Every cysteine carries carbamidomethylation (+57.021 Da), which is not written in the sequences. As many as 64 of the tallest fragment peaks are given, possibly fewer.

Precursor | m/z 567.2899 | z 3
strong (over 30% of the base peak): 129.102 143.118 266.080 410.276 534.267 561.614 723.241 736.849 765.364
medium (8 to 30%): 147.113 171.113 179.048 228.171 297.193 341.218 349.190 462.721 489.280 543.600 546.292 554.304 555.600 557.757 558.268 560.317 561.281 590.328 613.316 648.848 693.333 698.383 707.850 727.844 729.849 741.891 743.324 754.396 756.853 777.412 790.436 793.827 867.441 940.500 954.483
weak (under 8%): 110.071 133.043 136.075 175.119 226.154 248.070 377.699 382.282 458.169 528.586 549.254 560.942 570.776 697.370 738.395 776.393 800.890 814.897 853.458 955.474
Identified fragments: 110.071 imm. H, 133.043 imm. C(cam), 175.119 y_1, 228.171 b_2, 297.193 b_3-H2O, 349.190 y_6++, 377.699 y_7++, 489.280 y_4, 534.267 y_15+++, 560.317 y_5, 561.281 parent-H2O+++, 561.614 parent-NH3+++, 570.776 b_11++, 613.316 y_12++, 693.333 y_13++, 697.370 y_6, 727.844 y_14-H2O++, 736.849 y_14++, 754.396 y_7, 800.890 y_15++, 853.458 y_8, 940.500 y_9
Peptide matches:
1) VKSCGEVSVGHASLNR (prob. 0.99)
Modifications: only the fixed ones
Chemical formula: C69H118N24O24S
Theoretical neutral mass: 1698.8472 Da
Observed mass: 1698.848 Da

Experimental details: Recorded for this sample: run type: standard. Fragmentation | HCD. Material: synthetic peptides.